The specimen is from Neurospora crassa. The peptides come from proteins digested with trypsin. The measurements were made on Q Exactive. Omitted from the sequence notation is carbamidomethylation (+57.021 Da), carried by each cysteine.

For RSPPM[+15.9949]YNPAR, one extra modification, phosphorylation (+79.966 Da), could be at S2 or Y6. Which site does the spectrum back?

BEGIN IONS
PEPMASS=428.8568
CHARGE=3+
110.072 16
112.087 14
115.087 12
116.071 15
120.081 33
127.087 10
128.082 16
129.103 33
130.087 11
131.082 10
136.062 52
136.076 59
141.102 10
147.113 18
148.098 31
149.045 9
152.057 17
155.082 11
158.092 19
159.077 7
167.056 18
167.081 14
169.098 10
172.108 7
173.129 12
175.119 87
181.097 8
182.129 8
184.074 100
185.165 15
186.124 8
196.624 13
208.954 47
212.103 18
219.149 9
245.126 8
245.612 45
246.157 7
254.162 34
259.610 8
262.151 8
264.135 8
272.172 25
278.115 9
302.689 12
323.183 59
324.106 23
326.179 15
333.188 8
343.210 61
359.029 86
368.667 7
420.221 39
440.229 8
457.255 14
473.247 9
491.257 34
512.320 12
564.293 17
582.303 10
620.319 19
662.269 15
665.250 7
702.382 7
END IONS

Judged by b4^2 at 259.610, b2 at 324.106 and y5 at 620.319, the fit is to S2 and not to Y6. The location is S2: RS[+79.9663]PPM[+15.9949]YNPAR.

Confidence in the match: 99%
Annotated peaks: 175.119: y1 +R, 246.157: y2 +A, 343.210: y3 +P, 172.108: y3^2, 457.255: y4 +N, 620.319: y5 +Y, 324.106: b2 +RS[+79.9663], 259.610: b4^2 +PP, 665.250: b5 +M[+15.9949], 158.092: y1-NH3, 326.179: y3-NH3, 440.229: y4-NH3, 323.183: b3-H3PO4, 112.087: imm. R-NH3, 136.076: imm. Y